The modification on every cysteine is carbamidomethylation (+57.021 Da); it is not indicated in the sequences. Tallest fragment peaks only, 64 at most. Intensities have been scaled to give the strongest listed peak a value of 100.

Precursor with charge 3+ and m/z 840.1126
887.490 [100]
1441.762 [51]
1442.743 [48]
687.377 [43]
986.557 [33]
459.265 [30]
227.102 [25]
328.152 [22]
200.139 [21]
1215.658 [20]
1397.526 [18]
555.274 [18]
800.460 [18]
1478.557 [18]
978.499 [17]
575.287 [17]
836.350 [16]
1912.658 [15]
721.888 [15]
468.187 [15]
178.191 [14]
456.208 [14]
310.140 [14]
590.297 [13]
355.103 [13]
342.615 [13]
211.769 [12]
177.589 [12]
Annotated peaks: 887.490 -> y8; 1441.762 -> y13; 687.377 -> y6; 986.557 -> y9; 459.265 -> y4; 227.102 -> PE internal; 1215.658 -> y11; 555.274 -> PETQV internal; 800.460 -> y7; 978.499 -> b9; 456.208 -> PETQ internal; 590.297 -> b6
Ranking: {"ATFAQALQFVPETQVSLLDNGLR": "strong, 90%"}
Calculated mass: 2517.3227 Da | Matched intensity: 58% | Backbone bonds with an ion: 9 of 22 | Organism: Homo sapiens | Observed mass: 2517.316 Da | Cleavage: one end was not made by the enzyme | Order taken from the database: A1-A6, L7-F9, P11-E12, T13-Q14, L18-D19, N20-R23

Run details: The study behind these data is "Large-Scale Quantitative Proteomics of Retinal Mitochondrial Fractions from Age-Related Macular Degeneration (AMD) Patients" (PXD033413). The sample derives from Homo sapiens. The digest was prepared with trypsin. The measurements were made on Orbitrap Fusion Lumos.